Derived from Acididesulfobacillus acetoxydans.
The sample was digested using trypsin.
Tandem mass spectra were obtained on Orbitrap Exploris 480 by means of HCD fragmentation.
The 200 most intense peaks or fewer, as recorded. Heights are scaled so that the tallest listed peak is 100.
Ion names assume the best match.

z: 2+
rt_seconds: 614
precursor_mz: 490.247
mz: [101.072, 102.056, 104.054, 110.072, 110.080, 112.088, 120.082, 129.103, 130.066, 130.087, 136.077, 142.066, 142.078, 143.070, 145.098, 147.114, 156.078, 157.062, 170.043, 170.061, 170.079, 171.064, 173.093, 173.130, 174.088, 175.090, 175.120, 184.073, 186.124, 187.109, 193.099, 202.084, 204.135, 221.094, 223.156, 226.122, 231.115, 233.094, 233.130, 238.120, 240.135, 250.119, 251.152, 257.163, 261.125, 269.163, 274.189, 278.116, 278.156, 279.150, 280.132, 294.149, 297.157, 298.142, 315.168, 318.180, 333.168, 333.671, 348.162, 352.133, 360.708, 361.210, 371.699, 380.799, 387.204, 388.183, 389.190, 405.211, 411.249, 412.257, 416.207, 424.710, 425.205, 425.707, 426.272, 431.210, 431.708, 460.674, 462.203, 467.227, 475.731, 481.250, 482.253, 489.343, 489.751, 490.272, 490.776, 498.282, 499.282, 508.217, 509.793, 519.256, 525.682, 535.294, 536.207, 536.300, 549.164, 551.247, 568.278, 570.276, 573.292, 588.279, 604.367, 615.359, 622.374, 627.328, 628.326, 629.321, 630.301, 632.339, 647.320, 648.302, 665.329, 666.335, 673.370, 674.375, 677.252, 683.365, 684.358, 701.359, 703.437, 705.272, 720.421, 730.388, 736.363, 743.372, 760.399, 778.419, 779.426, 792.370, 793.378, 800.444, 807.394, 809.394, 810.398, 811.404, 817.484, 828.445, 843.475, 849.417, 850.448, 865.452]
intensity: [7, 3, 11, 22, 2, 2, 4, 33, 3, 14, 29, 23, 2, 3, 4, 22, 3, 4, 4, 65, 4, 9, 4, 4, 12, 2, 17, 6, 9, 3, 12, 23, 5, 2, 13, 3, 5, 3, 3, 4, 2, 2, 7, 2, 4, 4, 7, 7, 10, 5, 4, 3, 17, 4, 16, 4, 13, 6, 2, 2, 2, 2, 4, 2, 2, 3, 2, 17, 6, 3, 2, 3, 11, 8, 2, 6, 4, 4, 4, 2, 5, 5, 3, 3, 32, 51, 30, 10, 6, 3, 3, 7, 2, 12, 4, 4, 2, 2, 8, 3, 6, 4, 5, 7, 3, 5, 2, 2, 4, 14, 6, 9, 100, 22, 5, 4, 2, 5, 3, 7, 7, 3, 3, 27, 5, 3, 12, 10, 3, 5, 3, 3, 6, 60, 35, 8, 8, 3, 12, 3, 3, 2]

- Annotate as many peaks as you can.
  y1 +K	147.11
y2 +G	204.14
y3 +N	318.18
y4 +S	405.21
y5 +Y	568.28
y6 +P	665.33
y6 2+	333.17
y7 +L	778.42
y8 +S	865.45
b2 +NS	202.08
b3 +L	315.17
y1-H2O	129.10
y1-NH3	130.09
y2-H2O	186.12
y2-NH3	187.11
y4-H2O	387.20
y4-NH3	388.18
y5-NH3	551.25
y6-H2O	647.32
y6-NH3	648.30
y7-H2O	760.40
y8-NH3 2+	424.71
b2-H2O	184.07
b3-H2O	297.16
b3-NH3	298.14
a2	174.09
int PYSN	462.20
Imm-Y	136.08
a2 13C	175.09
y6 2+ 13C	333.67
y6 13C	666.34
y7 13C	779.43

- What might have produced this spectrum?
  NSLPYSNGK
Match confidence: secure